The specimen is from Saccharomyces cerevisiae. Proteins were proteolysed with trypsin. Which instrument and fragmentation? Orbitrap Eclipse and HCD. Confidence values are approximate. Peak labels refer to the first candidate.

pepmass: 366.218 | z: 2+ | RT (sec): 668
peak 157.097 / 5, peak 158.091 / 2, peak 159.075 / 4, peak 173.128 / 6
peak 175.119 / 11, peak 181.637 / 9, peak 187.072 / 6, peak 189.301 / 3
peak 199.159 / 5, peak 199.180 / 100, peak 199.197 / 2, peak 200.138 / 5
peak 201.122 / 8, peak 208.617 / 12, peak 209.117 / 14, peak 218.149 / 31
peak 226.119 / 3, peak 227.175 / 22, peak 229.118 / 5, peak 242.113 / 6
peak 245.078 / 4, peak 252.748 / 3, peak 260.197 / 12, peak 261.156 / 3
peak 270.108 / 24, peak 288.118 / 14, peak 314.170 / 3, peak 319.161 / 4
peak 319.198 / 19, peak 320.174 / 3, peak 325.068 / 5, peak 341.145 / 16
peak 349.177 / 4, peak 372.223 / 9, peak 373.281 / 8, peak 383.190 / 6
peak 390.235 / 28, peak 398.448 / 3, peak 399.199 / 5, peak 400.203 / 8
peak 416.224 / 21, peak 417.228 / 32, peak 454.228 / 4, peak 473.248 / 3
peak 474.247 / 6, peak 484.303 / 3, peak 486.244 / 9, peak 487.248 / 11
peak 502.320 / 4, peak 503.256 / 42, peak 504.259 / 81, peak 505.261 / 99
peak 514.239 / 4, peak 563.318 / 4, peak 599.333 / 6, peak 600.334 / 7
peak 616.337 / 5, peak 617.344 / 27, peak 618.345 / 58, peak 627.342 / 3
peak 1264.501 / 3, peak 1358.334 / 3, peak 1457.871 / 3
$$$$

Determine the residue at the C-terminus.
Lysine [K].

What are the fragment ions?
218.149 [y2 +AK]; 319.198 [y3 +T]; 390.235 [y4 +A]; 505.261 [y5 +D]; 618.345 [y6 +L]; 227.175 [b2 +LL]; 200.138 [y2-18]; 201.122 [y2-17]; 372.223 [y4-18]; 487.248 [y5-18]; 600.334 [y6-18]; 199.180 [a2]; 159.075 [int(DA-28)]; 187.072 [int(DA)]; 229.118 [int(LD)]; 270.108 [int(DAT-18)]; 288.118 [int(DAT)]

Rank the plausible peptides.
LLDATAK (prob. 0.99)

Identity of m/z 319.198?
mz=319.198; ion=y3; description=the last 3 residues (TAK), charge 1+

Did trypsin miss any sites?
Count: 0.

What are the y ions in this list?
y2, y3, y4, y5 and y6.